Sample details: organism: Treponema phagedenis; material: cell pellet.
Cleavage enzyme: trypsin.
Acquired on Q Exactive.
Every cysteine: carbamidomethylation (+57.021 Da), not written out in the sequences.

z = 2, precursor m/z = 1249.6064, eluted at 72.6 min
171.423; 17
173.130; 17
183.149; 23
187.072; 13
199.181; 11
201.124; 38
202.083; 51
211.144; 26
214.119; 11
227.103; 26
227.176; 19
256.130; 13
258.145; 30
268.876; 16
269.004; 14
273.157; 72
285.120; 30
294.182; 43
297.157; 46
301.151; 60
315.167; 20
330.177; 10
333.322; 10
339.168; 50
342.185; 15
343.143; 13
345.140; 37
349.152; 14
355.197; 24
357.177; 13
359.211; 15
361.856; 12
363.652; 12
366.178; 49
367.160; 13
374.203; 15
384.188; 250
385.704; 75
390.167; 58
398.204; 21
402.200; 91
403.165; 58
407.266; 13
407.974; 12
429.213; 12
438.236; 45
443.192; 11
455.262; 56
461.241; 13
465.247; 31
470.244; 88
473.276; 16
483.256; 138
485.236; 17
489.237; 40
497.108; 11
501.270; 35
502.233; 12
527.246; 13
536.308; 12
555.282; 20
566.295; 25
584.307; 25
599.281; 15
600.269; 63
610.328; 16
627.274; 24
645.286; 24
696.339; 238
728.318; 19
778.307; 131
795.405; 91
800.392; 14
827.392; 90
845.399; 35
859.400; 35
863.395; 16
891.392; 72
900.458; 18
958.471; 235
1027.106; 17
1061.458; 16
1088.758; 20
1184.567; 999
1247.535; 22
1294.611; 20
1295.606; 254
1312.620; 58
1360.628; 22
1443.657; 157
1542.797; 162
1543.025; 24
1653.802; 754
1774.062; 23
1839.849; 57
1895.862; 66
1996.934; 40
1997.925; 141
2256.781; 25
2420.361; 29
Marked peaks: y2 = 294.182, y3 = 407.266, y4 = 536.308, y5 = 696.339, y6 = 795.405, y7 = 958.471, y9 = 1184.567, y10 = 1312.620, y11 = 1443.657, y13 = 1653.802, y15 = 1839.849, y17 = 1997.925, b3 = 202.083, b4 = 301.151, b5 = 402.200, b6 = 501.270, b10 = 845.399, y10-H2O = 1294.611, y10-NH3 = 1295.606, b5-H2O = 384.188, b6-H2O = 483.256, b7-H2O = 584.307, a4 = 273.157, a5 = 374.203, internal VT-CO = 173.130, internal PL-CO = 183.149, internal GE = 187.072, internal VT = 201.124, internal PL = 211.144, internal GGV = 214.119, internal EP = 227.103, internal GVT = 258.145, internal GGVT = 315.167, internal PLM = 342.185, internal TGGE = 345.140, internal PEY = 390.167, internal CEL = 403.165, internal PLMQ = 470.244, internal PEYV = 489.237, internal VCEL = 502.233, internal PEYVCE = 778.307
Leading candidate: SGGVTVTGGEPLMQPEYVCELFK
How sure: 99%
Alternatives: none
Elemental formula: C110H172N26O36S2; Monoisotopic mass: 2497.1869 Da; Mass error: +4.5 ppm; Matched intensity: 73%; Backbone bonds with an ion: 15 of 22; Protein: Pyruvate formate-lyase-activating enzyme (pflA, A0A0B7GWK3); Neutral mass: 2497.198 Da; Order not fixed by the main ion series: S1-G3, T7-G8, G9-E10, P11-L12, P15-E16, F22-K23